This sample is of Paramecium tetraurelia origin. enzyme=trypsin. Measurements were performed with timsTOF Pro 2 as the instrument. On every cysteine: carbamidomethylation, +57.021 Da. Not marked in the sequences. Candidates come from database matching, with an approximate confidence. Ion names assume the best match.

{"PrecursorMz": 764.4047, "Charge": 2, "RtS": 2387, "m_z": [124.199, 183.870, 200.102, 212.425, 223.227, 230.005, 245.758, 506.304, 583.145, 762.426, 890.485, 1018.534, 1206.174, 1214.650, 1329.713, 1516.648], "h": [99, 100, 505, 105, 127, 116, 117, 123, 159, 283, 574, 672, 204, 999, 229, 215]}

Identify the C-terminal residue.
Arginine (R).

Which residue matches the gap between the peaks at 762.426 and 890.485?
The gap comes to 128.059. The residue that fits is glutamine (Q), residue mass 128.059.

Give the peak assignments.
{"1214.650": "y10", "1018.534": "y8", "890.485": "y7", "200.102": "b2", "762.426": "y6", "506.304": "y4"}

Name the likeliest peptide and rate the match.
{"AQNPVQQQQFAIR": "confident, 99%"}

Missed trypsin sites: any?
Zero missed sites.

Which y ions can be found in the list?
y4, y6, y7, y8 and y10.

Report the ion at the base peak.
m/z 1214.650 is y10: the last 10 residues (PVQQQQFAIR), charge 1+.